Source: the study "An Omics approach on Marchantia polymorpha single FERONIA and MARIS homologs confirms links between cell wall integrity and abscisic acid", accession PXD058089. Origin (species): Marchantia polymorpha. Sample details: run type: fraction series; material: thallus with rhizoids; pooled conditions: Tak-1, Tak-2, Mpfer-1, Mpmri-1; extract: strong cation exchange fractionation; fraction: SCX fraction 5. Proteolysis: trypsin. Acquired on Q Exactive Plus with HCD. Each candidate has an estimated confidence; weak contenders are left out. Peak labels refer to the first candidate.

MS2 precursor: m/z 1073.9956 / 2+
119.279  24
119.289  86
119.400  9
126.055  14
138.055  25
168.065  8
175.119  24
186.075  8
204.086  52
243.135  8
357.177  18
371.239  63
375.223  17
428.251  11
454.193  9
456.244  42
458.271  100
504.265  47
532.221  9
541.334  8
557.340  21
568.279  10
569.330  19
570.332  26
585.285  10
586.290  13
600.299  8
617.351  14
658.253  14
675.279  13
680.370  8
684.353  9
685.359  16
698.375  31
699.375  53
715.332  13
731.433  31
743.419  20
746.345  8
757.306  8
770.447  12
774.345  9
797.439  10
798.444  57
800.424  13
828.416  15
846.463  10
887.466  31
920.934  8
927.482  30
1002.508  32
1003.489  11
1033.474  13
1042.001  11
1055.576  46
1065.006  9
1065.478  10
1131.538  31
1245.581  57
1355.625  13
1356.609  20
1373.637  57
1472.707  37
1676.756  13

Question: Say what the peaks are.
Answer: y1 +R (175.119); y3 +PV (371.239); y4 +S (458.271); y5 +V (557.340); y6 +W (743.419); y8 +GS (887.466); y9 +D (1002.508); y10 +E (1131.538); y11 +N (1245.581); y12 +Q (1373.637); y13 +V (1472.707); y15 +GM[Oxidation] (1676.756); b2 +LE (243.135); b3 +N (357.177); b6 +NGM[Oxidation] (675.279); b7 +V (774.345); y12-H2O (1355.625); y12-NH3 (1356.609); b4-NH3 (454.193); b6-NH3 (658.253); b7-NH3 (757.306); a7 (746.345); parent-CH4SO++ (1042.001); parent-H2O++ (1065.006); parent-NH3++ (1065.478)

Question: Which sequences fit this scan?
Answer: LENNGM[Oxidation]VQNEDGSWVSPVR (0.99)

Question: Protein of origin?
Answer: Phospholipase A1 (AXG93_223s1230, A0A176W5H7), residues 583 to 601.

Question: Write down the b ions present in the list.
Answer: b2, b3, b6 and b7.

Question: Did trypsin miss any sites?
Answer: Zero.

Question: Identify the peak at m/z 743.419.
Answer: m/z 743.419: y6, the last 6 residues (WVSPVR), charge 1+.